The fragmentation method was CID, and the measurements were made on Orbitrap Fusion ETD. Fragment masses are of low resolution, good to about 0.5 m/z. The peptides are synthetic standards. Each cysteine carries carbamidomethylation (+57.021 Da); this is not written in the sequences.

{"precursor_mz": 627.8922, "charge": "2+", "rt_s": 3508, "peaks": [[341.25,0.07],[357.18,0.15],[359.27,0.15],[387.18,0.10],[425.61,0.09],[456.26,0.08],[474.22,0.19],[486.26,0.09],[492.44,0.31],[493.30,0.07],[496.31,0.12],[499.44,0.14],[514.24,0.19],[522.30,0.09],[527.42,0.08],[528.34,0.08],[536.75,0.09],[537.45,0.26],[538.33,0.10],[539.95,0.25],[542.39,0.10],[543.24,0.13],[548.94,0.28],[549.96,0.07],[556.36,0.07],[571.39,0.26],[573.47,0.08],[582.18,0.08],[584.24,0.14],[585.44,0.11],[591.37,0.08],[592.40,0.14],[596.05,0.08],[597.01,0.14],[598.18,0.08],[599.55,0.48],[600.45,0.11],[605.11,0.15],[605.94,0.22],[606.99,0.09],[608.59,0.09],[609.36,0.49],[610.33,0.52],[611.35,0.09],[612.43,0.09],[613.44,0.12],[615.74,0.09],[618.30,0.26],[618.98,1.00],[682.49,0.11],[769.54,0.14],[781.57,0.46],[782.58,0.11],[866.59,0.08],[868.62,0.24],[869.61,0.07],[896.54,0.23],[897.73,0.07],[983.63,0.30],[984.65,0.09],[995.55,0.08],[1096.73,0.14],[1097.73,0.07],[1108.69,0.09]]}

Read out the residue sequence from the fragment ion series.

Taking the precursor at m/z 627.8922 with its charge of 2+, we get a neutral mass of 1253.770 Da.

y ladder (C-terminus first), start = water + proton (19.018):
y? 359.27: +340.25 = unidentified residues
y? 585.44: +226.17 = a gap that fits E + P, or L/I + L/I (order open)
y? 781.57: +196.13 = a gap that fits P + V (order open)
y? 868.62: +87.05 = S
y? 983.63: +115.01 = D
y? 1096.73: +113.10 = L/I
Intact peptide (MH+) less the final y ion: 158.05 = a gap that fits A + S, or G + T (order open)

b fragments, read from the N-terminus, starting with one proton (1.007):
b? 387.18: +386.17 = unidentified residues
b? 474.22: +87.04 = S
b? 571.39: +97.17 = P
b? 896.54: +325.15 = unidentified residues
b? 995.55: +99.01 = V
b? 1108.69: +113.14 = L/I
MH+ less water exceeds the last b ion by 128.08, corresponding to K/Q

Joining the ladders at b 571.39 and y 585.44: 98.95 = V

Sequence with mass gaps: [158.05 Da]LDSPV[226.17 Da]VL(K/Q). L stands for leucine or isoleucine, which have the same mass.

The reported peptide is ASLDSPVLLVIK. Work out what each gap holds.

158.05 = AS (calculated 158.069)
226.17 = LL (calculated 226.168)
The whole peptide comes to 1253.759 Da, against 1253.770 measured.

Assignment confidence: high, 99%
Fragment assignments: 359.27 y3, 585.44 y5, 781.57 y7, 868.62 y8, 983.63 y9, 492.44 y9²⁺, 1096.73 y10, 548.94 y10²⁺, 592.40 y11²⁺, 387.18 b4, 474.22 b5, 571.39 b6, 896.54 b9, 995.55 b10, 1108.69 b11, 341.25 y3-H2O, 456.26 b5-H2O, 618.98 precursor-H2O²⁺, 782.58 y7+i, 869.61 y8+i, 897.73 b9+i, 984.65 y9+i, 1097.73 y10+i